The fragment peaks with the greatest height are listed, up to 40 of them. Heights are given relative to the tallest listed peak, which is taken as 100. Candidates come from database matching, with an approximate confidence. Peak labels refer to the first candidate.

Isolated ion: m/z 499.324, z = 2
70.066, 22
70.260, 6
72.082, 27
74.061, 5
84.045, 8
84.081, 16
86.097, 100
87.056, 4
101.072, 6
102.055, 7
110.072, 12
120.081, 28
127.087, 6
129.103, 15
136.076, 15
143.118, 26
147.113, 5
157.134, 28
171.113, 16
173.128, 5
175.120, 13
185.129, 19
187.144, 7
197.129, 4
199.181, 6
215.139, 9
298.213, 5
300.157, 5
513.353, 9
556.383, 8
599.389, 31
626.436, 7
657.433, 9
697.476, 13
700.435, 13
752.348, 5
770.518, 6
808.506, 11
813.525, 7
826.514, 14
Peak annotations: 70.066 is imm. P, 74.061 is imm. T, 84.081 is imm. K-NH3, 86.097 is imm. L/I, 129.103 is y1-H2O, 147.113 is y1, 157.134 is a2, 185.129 is b2, 187.144 is internal-LT-CO, 197.129 is internal-LT-H2O, 215.139 is internal-LT, 298.213 is b3, 599.389 is y5, 700.435 is y6, 813.525 is y7
Peptide call: ALLTPGK(+57.02)LK (moderate)

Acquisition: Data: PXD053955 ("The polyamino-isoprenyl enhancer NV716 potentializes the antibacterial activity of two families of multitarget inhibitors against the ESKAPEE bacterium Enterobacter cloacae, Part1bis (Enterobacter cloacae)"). The specimen is from Enterobacter cloacae. The sample: strain: ATCC 23355; material: cell lysate; extract: streptavidin enrichment of click-labelled proteins. The proteins had been digested by trypsin. Instrument | Q Exactive Plus. Where isotope peaks gave a fragment's charge, it was converted to its singly charged m/z.